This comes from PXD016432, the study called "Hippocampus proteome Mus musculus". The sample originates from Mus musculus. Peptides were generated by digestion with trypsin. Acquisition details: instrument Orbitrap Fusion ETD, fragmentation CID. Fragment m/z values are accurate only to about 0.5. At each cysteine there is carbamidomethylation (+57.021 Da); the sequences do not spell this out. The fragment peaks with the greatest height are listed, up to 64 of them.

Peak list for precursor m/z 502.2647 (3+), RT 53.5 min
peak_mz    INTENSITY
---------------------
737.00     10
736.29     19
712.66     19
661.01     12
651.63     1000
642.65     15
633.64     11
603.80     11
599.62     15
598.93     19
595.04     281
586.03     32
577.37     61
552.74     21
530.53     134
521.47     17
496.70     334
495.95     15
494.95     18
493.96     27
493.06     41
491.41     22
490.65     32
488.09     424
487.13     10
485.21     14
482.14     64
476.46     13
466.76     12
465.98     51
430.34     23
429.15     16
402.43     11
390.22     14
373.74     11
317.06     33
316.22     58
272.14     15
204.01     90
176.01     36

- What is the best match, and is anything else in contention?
  [Carbamyl]-CIEEAIDKLSKR 0.90

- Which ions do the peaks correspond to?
  a1 176.01 | b1 204.01 | y5^2 316.22 | y7^2 430.34 | y8^2 465.98 | precursor-H2O^3 496.70 | y9^2 530.53 | y10-H2O^2 586.03 | y10^2 595.04 | y11^2 651.63

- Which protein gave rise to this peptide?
  Glutamine synthetase (Glul, P15105), residues 269 to 280; number of other genes with the same peptide: 1.

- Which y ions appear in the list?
  y5, y7, y8, y9, y10 and y11.

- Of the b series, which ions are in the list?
  b1.